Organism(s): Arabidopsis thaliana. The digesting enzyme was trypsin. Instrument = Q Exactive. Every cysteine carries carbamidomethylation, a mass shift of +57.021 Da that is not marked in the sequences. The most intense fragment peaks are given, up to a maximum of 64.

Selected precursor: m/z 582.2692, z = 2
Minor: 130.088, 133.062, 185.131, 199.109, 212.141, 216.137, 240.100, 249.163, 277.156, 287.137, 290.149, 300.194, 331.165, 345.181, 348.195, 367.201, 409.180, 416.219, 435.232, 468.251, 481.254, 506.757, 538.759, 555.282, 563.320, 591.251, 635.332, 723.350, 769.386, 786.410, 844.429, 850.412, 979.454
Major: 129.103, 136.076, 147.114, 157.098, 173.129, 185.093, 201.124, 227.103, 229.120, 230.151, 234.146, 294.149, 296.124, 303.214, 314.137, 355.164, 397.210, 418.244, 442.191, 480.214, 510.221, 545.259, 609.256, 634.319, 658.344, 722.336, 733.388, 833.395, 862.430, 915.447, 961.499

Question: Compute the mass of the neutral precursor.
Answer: 1162.524 Da, from (m/z − 1.00728) × 2.

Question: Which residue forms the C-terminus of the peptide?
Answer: Lysine, i.e. K.

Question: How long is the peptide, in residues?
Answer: The peptide is 10 residues long.

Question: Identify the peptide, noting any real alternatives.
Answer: SPEQIEADM[+15.9949]K
Certainty: 0.99

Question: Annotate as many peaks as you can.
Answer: 129.10 [y(1)-18], 130.09 [y(1)-17], 147.11 [y(1)], 157.10 [a(2)], 185.09 [b(2)], 230.15 [y(2)-64], 294.15 [y(2)], 296.12 [b(3)-18], 314.14 [b(3)], 345.18 [y(3)-64], 355.16 [int. PEQ], 409.18 [y(3)], 416.22 [y(4)-64], 442.19 [b(4)], 468.25 [int. PEQI], 480.21 [y(4)], 506.76 [y(9)-64(2+)], 538.76 [y(9)(2+)], 545.26 [y(5)-64], 555.28 [b(5)], 591.25 [y(5)-18], 609.26 [y(5)], 658.34 [y(6)-64], 722.34 [y(6)], 786.41 [y(7)-64], 850.41 [y(7)], 915.45 [y(8)-64], 979.45 [y(8)]

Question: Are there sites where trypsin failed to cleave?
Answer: None.

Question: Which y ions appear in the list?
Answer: y1, y2, y3, y4, y5, y6, y7, y8 and y9.

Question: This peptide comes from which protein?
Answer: ATP-dependent Clp protease proteolytic subunit-related protein 4, chloroplastic (CLPR4, Q8LB10), residues 255 to 264.